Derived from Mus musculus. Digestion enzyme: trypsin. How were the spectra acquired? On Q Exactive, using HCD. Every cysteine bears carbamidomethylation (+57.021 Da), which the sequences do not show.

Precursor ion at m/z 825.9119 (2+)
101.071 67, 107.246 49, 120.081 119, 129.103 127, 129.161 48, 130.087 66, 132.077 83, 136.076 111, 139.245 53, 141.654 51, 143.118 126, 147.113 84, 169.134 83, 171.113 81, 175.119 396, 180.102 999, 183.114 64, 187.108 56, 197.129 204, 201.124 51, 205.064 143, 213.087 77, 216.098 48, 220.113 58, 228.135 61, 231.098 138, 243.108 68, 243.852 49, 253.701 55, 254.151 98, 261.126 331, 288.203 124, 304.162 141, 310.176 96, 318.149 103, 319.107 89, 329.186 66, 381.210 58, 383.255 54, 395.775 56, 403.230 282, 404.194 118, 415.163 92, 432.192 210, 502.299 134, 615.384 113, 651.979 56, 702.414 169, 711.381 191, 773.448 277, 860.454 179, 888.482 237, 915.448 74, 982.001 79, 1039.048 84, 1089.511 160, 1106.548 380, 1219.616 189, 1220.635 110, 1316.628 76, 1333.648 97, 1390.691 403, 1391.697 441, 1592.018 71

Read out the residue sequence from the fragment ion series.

Precursor neutral mass is 1649.809 Da (m/z 825.9119, charge state 2+).

y-ion ladder, read starting at the C-terminus, from H2O plus a proton (19.018):
y1 175.119: +156.101 = R
y2 304.162: +129.043 = E
y3 403.230: +99.068 = V
y4 502.299: +99.069 = V
y5 615.384: +113.085 = L/I
y6 702.414: +87.030 = S
y7 773.448: +71.034 = A
y8 888.482: +115.034 = D
y 1106.548: +218.066 = a mass that would fit A + M(+15.99), or M + S
y 1219.616: +113.068 = L/I
y 1390.691: +171.075 = a mass that would fit G + N
Delta mass, final y ion to intact peptide (MH+): 260.13 = a mass that would fit L/I + M(+15.99), or P + Y

b ions, from the N-terminus, starting at a proton (1.007):
b2 261.126: +260.119 = a mass that would fit L/I + M(+15.99), or P + Y
b3 318.149: +57.023 = G
b4 432.192: +114.043 = N

Combined: <gap 260.119>GNL<gap 218.066>DASLVVER. These steps give only the mass of each gap. Each L may be isoleucine.

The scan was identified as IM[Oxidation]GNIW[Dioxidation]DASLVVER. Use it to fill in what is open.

IM[Oxidation] weighs 260.119, for the gap of 260.119.
W[Dioxidation] weighs 218.069, for the gap of 218.066.
The peptide's calculated mass is 1649.808 Da.

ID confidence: 90%
Matched peaks: y12 isotope 1391.70 | y12 1390.69 | y1 175.12 | y9 1106.55 | b2 261.13 | y3 403.23 | y7 773.45 | y8 888.48 | b4 432.19 | b2-CH4SO 197.13 | y10 1219.62 | y6 702.41 | y9-NH3 1089.51 | internal M[Oxidation]G 205.06 | y2 304.16 | y4 502.30 | a4 404.19 | y5 615.38 | b3 318.15 | b3-CH4SO 254.15 | b4-NH3 415.16 | internal M[Oxidation]GN 319.11 | y11-NH3 1316.63 | internal SL-H2O 183.11 | internal NI 228.14 | internal SL 201.12